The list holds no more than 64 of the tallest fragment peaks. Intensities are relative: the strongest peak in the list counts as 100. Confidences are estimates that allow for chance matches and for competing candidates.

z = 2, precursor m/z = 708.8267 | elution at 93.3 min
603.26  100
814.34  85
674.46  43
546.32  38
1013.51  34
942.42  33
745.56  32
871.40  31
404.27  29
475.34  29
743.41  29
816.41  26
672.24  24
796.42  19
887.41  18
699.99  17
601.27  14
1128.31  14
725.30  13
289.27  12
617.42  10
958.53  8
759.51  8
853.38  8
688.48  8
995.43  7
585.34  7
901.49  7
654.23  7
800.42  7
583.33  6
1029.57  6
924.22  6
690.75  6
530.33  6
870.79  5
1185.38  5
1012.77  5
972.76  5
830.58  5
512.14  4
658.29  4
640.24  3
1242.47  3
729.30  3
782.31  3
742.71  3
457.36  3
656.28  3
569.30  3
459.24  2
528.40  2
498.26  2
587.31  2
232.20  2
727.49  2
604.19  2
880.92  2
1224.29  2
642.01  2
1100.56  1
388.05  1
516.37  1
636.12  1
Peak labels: 232.20 y2 +GR | 289.27 y3 +G | 404.27 y4 +D | 475.34 y5 +A | 546.32 y6 +A | 603.26 y7 +G | 674.46 y8 +A | 745.56 y9 +A | 816.41 y10 +A | 887.41 y11 +A | 958.53 y12 +A | 1029.57 y13 +A | 459.24 b6 | 530.33 b7 +A | 601.27 b8 +A | 672.24 b9 +A | 743.41 b10 +A | 814.34 b11 +A | 871.40 b12 +G | 942.42 b13 +A | 1013.51 b14 +A | 1242.47 b17 +DGG | 457.36 y5-18 | 528.40 y6-18 | 656.28 y8-18 | 512.14 b7-18 | 583.33 b8-18 | 654.23 b9-18 | 725.30 b10-18 | 796.42 b11-18 | 853.38 b12-18 | 995.43 b14-18 | 699.99 parent-18^2+ | 604.19 y7 13C
Leading candidate: GGDSAAAAAAAGAADGGR
Reliability: almost certain
Elemental formula: C54H89N21O24
Precursor error: -0.1 ppm
Intensity explained: 84%
From protein: Major ampullate spidroin 3B variant 3 (MaSp3B3, A0A8X6WIM3)
Order not shown by the fragments: G1-A5

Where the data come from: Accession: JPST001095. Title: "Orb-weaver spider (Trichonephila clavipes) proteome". Sample from Trichonephila clavipes. Experimental condition: material: dragline silk. Proteolysis: trypsin. Data acquired on LTQ Orbitrap. Fragment tolerance: 0.5 m/z.